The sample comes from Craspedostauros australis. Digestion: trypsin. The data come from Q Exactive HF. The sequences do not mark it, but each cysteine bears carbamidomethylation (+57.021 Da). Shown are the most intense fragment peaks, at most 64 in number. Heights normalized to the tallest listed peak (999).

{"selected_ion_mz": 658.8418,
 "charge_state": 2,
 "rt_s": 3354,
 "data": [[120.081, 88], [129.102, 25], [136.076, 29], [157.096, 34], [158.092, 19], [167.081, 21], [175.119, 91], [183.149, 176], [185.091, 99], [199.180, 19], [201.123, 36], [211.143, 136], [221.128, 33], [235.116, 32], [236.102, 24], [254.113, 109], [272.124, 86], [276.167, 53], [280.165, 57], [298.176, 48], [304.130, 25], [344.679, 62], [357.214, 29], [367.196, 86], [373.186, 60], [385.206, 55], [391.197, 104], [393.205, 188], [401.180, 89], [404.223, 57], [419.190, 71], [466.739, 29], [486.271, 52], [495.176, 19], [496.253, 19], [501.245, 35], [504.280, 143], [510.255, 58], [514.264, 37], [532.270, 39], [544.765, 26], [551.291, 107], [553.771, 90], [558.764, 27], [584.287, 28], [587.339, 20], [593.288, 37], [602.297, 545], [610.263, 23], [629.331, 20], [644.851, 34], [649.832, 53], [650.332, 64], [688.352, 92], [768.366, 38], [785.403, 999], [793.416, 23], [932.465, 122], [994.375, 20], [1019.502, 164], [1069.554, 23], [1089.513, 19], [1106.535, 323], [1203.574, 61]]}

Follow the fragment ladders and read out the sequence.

The precursor at m/z 658.8418 with charge 2+ has a neutral mass of 1315.669 Da.

y ladder from the C-terminus, baseline water + proton = 19.018:
y1 175.119: +156.101 = R
y2 276.167: +101.048 = T
y3 404.223: +128.056 = Q
y4 551.291: +147.068 = F
y5 688.352: +137.061 = H
y6 785.403: +97.051 = P
y7 932.465: +147.062 = F
y8 1019.502: +87.037 = S
y9 1106.535: +87.033 = S
Going from the last y ion to the whole peptide (MH+): 210.14 = tentatively L/I + P, order unknown

b ions in order from the N-terminus, measured from a proton (1.007):
b2 211.143: +210.136 = tentatively L/I + P, order unknown
b3 298.176: +87.033 = S
b4 385.206: +87.030 = S
b5 532.270: +147.064 = F
b6 629.331: +97.061 = P

Reading, N- to C-terminus: {210.136}SSFPHFQTR (unresolved stretches are given as masses).

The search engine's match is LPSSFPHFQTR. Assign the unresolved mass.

LP weighs 210.137, for the gap of 210.136.
Calculated mass 1315.667 Da; observed 1315.669 Da.

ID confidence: 0.99
Ions assigned:
F immonium	120.081
internal-PS-CO	157.096
y1-NH3+	158.092
internal-PS-H2O	167.081
y1+	175.119
a2+	183.149
internal-PS	185.091
b2+	211.143
internal-PSS-H2O	254.113
internal-PSS	272.124
y2+	276.167
b3-H2O+	280.165
b3+	298.176
y5++	344.679
a4+	357.214
b4-H2O+	367.196
b4+	385.206
y6++	393.205
y3+	404.223
internal-PSSF	419.190
y7++	466.739
y8-H2O++	501.245
a5+	504.280
y8++	510.255
b5-H2O+	514.264
b5+	532.270
y9-H2O++	544.765
y4+	551.291
y9++	553.771
y10-H2O++	593.288
y10++	602.297
b6+	629.331
precursor-H2O++	649.832
precursor-NH3++	650.332
y5+	688.352
y6+	785.403
y7+	932.465
y8+	1019.502
y9-NH3+	1089.513
y9+	1106.535